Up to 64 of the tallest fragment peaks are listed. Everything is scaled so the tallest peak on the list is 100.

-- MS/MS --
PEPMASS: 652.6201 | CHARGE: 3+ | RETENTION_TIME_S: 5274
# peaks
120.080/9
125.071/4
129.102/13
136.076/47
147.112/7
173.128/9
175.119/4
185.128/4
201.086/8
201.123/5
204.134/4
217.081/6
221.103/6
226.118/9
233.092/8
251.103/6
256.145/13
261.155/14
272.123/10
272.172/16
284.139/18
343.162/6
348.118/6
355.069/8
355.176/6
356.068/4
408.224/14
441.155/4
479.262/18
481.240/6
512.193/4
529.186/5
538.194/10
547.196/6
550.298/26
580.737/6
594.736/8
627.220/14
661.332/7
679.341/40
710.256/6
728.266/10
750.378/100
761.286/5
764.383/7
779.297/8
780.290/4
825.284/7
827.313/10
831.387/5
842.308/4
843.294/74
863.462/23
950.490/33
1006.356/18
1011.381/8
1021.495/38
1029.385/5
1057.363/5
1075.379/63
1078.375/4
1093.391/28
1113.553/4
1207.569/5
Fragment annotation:
750.378: y7
843.294: b7
1075.379: b9-H2O
136.076: imm. Y
679.341: y6
950.490: y9
1093.391: b9
550.298: y5
863.462: y8
479.262: y4
1006.356: b8
408.224: y3
261.155: y2
627.220: b5
129.102: y1-H2O
728.266: b6
538.194: b9-H2O++
272.123: int. AEA
173.128: int. SI-CO
120.080: imm. F
779.297: b7-CH4SO
594.736: b10-H2O++
233.092: int. YS-H2O
201.086: int. AE
147.112: y1
825.284: b7-H2O
661.332: y6-H2O
217.081: int. DT
547.196: b9++
251.103: int. YS
710.256: b6-H2O
343.162: int. AEAA
201.123: int. SI
1029.385: b9-CH4SO
512.193: b4
1113.553: y10
441.155: b3
185.128: int. IA
Sequence: [Acetyl]-HM[Oxidation]NADTDYSIAEAAFNK
Conf.: likely
Other contenders: n/a

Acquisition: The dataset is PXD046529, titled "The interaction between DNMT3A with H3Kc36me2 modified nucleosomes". The sample material stems from Homo sapiens. DNMT3A1(1-427):H3Kc36me2 nucleosome complex cross-linked with EDC/sulfo-NHS, high-MW SDS-PAGE bands excised, trypsin digested, StageTip desalted; EASY-Spray 50 cm C18 nanoLC, Orbitrap Fusion Lumos, DDA, HCD, high/high acquisition. Experimental condition: material: recombinant DNMT3A1 (1-427) in complex with H3Kc36me2 nucleosomes; treatment: EDC/sulfo-NHS cross-linking; extract: gel bands above DNMT3A1 1-427, tryptic digest. Peptides were generated by digestion with trypsin. Data were collected on Orbitrap Fusion Lumos.